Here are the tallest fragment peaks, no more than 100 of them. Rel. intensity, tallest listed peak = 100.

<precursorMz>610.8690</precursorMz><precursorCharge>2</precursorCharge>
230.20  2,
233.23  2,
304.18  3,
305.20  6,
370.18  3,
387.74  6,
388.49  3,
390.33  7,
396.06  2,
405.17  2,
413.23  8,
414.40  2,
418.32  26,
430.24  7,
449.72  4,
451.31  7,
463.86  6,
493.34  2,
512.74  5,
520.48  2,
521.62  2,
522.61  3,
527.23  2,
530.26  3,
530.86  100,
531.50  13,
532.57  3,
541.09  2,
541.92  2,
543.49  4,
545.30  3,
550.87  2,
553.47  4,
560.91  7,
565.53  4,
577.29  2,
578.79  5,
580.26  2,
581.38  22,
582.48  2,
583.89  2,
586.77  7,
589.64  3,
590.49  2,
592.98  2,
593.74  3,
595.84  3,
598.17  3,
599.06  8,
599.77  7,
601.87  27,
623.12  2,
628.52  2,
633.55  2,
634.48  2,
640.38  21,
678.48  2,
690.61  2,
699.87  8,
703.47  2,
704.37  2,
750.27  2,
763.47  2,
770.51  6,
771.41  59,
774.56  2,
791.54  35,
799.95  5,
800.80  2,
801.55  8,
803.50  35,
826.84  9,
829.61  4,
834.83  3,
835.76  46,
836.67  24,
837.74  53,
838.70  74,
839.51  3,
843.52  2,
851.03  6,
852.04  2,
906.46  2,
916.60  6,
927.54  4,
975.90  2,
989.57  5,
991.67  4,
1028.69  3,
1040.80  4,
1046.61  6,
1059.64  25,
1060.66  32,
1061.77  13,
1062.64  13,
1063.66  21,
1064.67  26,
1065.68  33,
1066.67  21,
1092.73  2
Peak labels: 430.24 y4; 640.38 y6 +PL; 803.50 y7 +Y; 418.32 b1 +[+304.2071]-L; 581.38 b2 +Y; 678.48 b3 +P; 791.54 b4 +L; 1046.61 b7 +PSA; 413.23 y4-NH3; 1028.69 b7-H2O; 390.33 a1; 553.47 a2; 601.87 parent-H2O 2+; 414.40 y4-NH3 iso1; 582.48 b2 iso1
ID: [+304.2071]-LYPLPSAR (secure)
Elemental formula: C51[13C]7H94N12[15N]2O14; Theoretical neutral mass: 1219.7249 Da; Precursor mass error: -1.2 ppm; Share of listed intensity explained: 21%; From protein: DnaJ homolog subfamily B member 14 (DNAJB14, Q8TBM8); Protein positions: 37-44

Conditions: The sample analysed here came from Homo sapiens. Sample conditions: strain: HEK293T; material: cell lysate, soluble fraction after heating; treatment: thermal gradient 42-62 °C (PISA); fraction: 2. Digestion was done with trypsin. Recorded with CID fragmentation (instrument: Orbitrap Eclipse). MS2 resolution: low (0.5 m/z tolerance).